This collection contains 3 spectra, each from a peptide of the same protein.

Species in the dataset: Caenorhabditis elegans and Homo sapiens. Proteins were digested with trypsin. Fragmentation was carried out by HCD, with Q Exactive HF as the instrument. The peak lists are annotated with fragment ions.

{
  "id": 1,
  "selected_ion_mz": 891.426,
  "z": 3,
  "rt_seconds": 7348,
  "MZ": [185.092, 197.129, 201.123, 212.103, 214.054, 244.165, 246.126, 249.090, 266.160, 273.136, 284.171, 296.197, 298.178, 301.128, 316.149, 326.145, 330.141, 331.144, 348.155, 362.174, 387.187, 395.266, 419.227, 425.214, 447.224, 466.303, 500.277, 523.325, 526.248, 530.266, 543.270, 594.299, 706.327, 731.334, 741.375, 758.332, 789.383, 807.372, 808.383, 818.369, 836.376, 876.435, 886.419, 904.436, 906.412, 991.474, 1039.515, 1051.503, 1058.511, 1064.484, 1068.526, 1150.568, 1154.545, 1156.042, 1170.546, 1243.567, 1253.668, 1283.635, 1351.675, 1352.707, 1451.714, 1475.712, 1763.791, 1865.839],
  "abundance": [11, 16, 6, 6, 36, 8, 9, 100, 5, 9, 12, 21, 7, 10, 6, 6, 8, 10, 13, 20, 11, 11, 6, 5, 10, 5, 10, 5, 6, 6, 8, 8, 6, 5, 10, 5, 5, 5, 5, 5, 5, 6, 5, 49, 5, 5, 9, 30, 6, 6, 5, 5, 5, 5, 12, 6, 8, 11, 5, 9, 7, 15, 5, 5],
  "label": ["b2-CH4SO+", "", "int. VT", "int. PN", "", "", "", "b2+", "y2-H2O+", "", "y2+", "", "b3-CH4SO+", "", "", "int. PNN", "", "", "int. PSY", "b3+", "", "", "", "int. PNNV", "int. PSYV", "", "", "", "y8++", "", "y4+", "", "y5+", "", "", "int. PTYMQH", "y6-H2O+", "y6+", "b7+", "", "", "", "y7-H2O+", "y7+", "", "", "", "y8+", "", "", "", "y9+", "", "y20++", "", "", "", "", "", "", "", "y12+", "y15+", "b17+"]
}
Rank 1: TM[+15.9949]IPSYVTSNSPNNVFPTYMQHK, 99%

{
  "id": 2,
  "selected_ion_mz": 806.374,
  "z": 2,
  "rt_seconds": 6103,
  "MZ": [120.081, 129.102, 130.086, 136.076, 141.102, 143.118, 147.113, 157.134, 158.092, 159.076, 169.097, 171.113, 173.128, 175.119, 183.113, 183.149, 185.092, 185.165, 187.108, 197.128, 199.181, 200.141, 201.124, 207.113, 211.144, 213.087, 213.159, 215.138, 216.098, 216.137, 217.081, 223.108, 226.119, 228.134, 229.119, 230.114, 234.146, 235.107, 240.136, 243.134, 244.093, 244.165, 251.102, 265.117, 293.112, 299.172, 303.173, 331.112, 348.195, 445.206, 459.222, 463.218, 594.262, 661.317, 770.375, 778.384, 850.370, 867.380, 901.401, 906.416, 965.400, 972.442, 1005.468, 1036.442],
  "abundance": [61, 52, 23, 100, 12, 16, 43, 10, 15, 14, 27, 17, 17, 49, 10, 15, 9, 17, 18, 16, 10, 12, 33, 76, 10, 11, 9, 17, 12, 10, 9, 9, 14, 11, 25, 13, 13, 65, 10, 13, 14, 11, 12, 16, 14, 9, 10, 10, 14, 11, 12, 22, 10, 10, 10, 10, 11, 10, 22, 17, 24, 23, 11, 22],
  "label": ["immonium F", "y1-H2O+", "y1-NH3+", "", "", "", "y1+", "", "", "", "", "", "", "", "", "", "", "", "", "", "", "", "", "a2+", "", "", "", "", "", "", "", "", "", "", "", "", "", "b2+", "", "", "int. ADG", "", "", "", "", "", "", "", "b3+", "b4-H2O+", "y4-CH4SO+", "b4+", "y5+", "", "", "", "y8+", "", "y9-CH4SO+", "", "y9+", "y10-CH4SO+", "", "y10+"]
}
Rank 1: SFLDLADGAQANM[+15.9949]DK, 99%

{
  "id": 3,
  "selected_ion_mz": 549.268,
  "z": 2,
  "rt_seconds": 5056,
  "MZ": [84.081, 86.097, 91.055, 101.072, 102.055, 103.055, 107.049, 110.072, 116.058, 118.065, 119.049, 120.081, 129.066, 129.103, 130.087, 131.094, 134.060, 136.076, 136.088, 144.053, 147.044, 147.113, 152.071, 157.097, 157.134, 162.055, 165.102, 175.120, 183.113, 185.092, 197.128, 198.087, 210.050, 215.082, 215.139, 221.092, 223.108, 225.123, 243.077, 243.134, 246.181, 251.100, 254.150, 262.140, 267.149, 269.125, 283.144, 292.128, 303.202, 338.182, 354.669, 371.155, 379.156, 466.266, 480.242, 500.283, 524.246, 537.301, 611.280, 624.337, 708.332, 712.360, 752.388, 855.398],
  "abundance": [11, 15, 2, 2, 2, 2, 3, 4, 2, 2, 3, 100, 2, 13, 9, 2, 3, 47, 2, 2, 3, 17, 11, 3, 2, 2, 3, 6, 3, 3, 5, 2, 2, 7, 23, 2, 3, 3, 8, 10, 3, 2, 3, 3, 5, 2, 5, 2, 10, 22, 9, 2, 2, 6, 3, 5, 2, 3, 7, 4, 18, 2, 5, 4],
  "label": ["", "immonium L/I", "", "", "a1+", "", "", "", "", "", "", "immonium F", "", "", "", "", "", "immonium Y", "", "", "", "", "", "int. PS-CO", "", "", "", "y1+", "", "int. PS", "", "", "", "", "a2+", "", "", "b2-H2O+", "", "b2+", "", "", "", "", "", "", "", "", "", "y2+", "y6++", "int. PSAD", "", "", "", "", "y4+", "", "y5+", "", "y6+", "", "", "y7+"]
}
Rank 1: ELFPSADYR, 99%

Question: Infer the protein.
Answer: ZZ-type domain-containing protein (sqst-1, Q22436, Caenorhabditis elegans).

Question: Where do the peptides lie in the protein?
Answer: ELFPSADYR (45-53), TMIPSYVTSNSPNNVFPTYMQHK (230-252), SFLDLADGAQANMDK (352-366).

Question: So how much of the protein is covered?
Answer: The coverage comes to 47 of 693 residues, or 7%.